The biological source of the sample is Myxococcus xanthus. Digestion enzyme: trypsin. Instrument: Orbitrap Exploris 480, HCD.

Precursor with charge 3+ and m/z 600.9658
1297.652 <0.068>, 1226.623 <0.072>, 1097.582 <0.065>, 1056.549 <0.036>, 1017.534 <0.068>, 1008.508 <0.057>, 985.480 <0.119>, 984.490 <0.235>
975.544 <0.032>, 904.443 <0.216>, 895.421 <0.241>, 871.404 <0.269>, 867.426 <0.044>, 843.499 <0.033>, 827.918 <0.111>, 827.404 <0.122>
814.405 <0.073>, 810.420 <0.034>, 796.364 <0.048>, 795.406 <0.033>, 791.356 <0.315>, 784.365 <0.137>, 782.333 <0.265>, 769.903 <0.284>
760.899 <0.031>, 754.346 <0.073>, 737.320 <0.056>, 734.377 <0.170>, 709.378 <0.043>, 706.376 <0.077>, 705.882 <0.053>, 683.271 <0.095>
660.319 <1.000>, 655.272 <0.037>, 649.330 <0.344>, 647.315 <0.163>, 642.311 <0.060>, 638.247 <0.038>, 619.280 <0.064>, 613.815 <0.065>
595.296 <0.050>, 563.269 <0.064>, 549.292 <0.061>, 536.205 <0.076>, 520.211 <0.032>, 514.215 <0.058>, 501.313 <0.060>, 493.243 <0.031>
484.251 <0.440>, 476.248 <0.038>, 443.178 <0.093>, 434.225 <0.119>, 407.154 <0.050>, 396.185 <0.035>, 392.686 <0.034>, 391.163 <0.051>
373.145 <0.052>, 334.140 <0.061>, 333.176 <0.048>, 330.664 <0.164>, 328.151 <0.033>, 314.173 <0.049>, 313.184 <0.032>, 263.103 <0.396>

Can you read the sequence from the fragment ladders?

In neutral form, the 3+ precursor at m/z 600.9658 has a mass of 1799.876 Da.

In the y series, reading runs from the C-terminus and begins at water plus a proton (19.018):
y 484.251: +465.233 = unidentified residues
y 647.315: +163.064 = Y
y 784.365: +137.050 = H
y 871.404: +87.039 = S
y 984.490: +113.086 = L/I
y 1097.582: +113.092 = L/I
y 1226.623: +129.041 = E
y 1297.652: +71.029 = A
The whole peptide (MH+) lies 503.23 above the last y ion, matching unidentified residues

From the N-terminus, the b series, with one proton (1.007) as its origin:
b2 263.103: +262.096 = tentatively D + F, or M + M, order unknown
b3 334.140: +71.037 = A
b4 391.163: +57.023 = G
b 1017.534: +626.371 = unidentified residues

Across the two ladders, b 391.163 to the complement of y 1297.652: 113.08 = L/I

Reading, N- to C-terminus: [gap 262.096]AGLAELLSHY[gap 465.233] (unresolved stretches are given as masses). L stands for leucine or isoleucine, which have the same mass.

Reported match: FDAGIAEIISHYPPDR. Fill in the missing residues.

The gap of 262.096 is FD, calculated 262.095.
The gap of 465.233 is PPDR, calculated 465.234.
Total: 1799.884 Da calculated, 1799.876 Da from the precursor.

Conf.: firm, 99%
Matched peaks: y4 (484.251), y5 +Y (647.315), y6 +H (784.365), y6^2 (392.686), y7 +S (871.404), y8 +I (984.490), y9 +I (1097.582), y9^2 (549.292), y10 +E (1226.623), y10^2 (613.815), y11 +A (1297.652), y11^2 (649.330), y12^2 +I (705.882), y13^2 +G (734.377), y14^2 +A (769.903), y15^2 +D (827.404), b2 +FD (263.103), b3 +A (334.140), b4 +G (391.163), b10 (1017.534), y14-H2O^2 (760.899), b4-H2O (373.145), precursor-NH3^3 (595.296), AGIA internal (313.184), IAE internal (314.173)
Apparently also in the isolation window: YGGEEFVIIMPETDAK (3+), giving y3 (333.176), b4 (407.154), y4 (434.225), y5 (563.269), y6 (660.319), b6 (683.271), b7 (782.333), y7 (791.356), b8 (895.421), y8 (904.443), b9 (1008.508)